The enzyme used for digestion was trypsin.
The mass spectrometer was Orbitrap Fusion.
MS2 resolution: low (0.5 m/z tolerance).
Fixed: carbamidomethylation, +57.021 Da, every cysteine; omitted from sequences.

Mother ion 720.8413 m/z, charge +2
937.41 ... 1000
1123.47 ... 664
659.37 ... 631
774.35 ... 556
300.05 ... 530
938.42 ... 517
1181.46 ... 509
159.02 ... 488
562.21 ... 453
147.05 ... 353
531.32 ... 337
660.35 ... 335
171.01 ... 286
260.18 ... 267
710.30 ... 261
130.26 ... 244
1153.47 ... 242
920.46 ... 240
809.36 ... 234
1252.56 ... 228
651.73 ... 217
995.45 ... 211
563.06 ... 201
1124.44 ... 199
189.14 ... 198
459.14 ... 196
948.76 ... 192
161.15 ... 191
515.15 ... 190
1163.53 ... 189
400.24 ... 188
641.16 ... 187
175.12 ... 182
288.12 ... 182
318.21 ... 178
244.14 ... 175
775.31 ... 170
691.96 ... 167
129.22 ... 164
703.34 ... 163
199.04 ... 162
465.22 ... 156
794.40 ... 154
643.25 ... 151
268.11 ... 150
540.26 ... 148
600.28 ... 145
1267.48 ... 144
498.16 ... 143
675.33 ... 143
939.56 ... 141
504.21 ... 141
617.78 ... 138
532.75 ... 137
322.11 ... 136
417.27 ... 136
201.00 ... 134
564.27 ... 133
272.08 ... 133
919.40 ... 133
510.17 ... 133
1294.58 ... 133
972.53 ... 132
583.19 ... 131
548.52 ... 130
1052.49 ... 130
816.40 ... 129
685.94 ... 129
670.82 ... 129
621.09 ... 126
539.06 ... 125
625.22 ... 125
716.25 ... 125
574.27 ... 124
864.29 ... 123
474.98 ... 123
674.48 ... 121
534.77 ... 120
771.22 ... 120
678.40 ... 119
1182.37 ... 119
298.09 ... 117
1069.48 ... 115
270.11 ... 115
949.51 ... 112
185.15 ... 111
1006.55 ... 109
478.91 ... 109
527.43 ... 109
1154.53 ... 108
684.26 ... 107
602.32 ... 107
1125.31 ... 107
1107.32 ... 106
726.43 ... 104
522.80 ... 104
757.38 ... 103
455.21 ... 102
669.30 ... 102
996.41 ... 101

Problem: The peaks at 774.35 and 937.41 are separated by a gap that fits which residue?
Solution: Peak-to-peak difference 163.06; matches tyrosine (Y), residue mass 163.06.

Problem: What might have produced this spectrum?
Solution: TSEWYDGRGEIK - almost certain, 99%

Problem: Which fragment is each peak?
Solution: 147.05 y1, 159.02 Imm-W, 161.15 a2, 171.01 b2-H2O, 189.14 b2, 260.18 y2, 300.05 b3-H2O, 318.21 b3, 504.21 b4, 562.21 y9++, 602.32 y5, 659.37 y6, 660.35 y6 isotope, 757.38 y7-NH3, 774.35 y7, 775.31 y7 isotope, 919.40 y8-H2O, 920.46 y8-NH3, 937.41 y8, 938.42 y8 isotope, 995.45 b8, 996.41 b8 isotope, 1052.49 b9, 1123.47 y9, 1124.44 y9 isotope, 1163.53 b10-H2O, 1181.46 b10, 1182.37 b10 isotope, 1252.56 y10, 1294.58 b11

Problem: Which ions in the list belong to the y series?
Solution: y1, y2, y5, y6, y7, y8, y9 and y10.

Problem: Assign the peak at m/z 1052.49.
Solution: m/z 1052.49 is labelled b9, which refers to the first 9 residues (TSEWYDGRG), charge 1+.

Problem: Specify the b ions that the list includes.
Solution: b2, b3, b4, b8, b9, b10 and b11.